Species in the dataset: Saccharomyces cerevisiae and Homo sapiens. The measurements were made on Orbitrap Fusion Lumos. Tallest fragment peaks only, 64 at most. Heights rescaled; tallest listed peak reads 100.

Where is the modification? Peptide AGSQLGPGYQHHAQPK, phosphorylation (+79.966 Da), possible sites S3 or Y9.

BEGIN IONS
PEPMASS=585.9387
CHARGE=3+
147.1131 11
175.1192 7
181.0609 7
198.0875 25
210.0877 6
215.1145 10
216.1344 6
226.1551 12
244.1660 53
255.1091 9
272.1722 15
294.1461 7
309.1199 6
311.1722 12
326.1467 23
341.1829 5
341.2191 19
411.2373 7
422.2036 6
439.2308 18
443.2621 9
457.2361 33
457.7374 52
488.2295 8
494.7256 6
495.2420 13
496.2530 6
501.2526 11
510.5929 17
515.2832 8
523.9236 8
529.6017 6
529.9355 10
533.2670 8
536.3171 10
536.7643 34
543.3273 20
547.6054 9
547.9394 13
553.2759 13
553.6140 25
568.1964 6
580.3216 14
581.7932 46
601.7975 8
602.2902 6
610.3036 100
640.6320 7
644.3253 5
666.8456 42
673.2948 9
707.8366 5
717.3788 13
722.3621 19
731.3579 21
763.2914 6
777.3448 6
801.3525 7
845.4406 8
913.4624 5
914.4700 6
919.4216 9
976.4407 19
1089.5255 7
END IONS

y10++ at 581.7932, y11++ at 610.3036 and y12++ at 666.8456 can be explained by S3 but not by Y9. The modification is on S3: AGS(+79.97)QLGPGYQHHAQPK.

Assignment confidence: 99%
Assigned peaks: 147.1131 is y1 | 198.0875 is b3-H3PO4 | 226.1551 is y2-H2O | 244.1660 is y2 | 326.1467 is b4-H3PO4 | 439.2308 is b5-H3PO4 | 443.2621 is y4 | 496.2530 is b6-H3PO4 | 533.2670 is y9++ | 553.2759 is parent-H3PO4+++ | 553.6140 is parent-H3PO4+++ iso1 | 580.3216 is y5 | 581.7932 is y10++ | 610.3036 is y11++ | 666.8456 is y12++ | 707.8366 is b14-H3PO4++ | 717.3788 is y6 | 722.3621 is y13-NH3++ | 845.4406 is y7